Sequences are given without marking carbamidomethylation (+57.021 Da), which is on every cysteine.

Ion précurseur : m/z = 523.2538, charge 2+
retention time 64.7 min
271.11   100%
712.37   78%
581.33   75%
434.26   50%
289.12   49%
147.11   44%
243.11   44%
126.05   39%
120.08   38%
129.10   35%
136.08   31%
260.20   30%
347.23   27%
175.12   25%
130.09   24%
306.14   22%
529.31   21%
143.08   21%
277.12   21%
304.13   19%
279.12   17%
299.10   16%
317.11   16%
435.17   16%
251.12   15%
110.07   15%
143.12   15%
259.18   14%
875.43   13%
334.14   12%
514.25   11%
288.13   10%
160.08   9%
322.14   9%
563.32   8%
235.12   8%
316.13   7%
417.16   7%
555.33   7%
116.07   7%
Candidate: [Acetyl]-QYMFSSLK - 99%
Formula: C48H72N10O14S | Calculated mass: 1044.4950 Da | Error: -1.9 ppm | Explained intensity: 59% | Cleavages seen: 7 of 7 | From protein: X-ray repair cross-complementing protein 5 (XRCC5, P13010) | Taxon: Homo sapiens | Measured neutral mass: 1044.493 Da
Peak identities:
271.11   100% (unknown)
712.37   78% (y6)
581.33   75% (y5)
434.26   50% (y4)
289.12   49% (unknown)
147.11   44% (y1)
243.11   44% (unknown)
126.05   39% (unknown)
120.08   38% (immonium F)
129.10   35% (y1-H2O)
136.08   31% (immonium Y)
260.20   30% (y2)
347.23   27% (y3)
175.12   25% (unknown)
130.09   24% (y1-NH3)
306.14   22% (a2)
529.31   21% (unknown)
143.08   21% (a1)
277.12   21% (unknown)
304.13   19% (internal FSS-H2O)
279.12   17% (internal MF)
299.10   16% (unknown)
317.11   16% (b2-NH3)
435.17   16% (unknown)
251.12   15% (internal MF-CO)
110.07   15% (unknown)
143.12   15% (unknown)
259.18   14% (unknown)
875.43   13% (y7)
334.14   12% (b2)
514.25   11% (parent-H2O 2+)
288.13   10% (unknown)
160.08   9% (unknown)
322.14   9% (internal FSS)
563.32   8% (y5-H2O)
235.12   8% (unknown)
316.13   7% (b2-H2O)
417.16   7% (unknown)
555.33   7% (unknown)
116.07   7% (unknown)

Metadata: In terms of species, the sample is from Homo sapiens. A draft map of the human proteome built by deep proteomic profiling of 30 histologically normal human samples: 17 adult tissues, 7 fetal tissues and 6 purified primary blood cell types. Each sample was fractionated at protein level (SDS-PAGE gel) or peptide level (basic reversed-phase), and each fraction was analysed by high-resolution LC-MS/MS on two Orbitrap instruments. Sample conditions: clinical group: histologically normal; time: adult; material: testis; extract: SDS-PAGE gel protein fractionation; method: gel fractionation, LTQ Orbitrap Elite; fraction: 09. Enzymatic digestion was performed using trypsin. Fragmentation by HCD.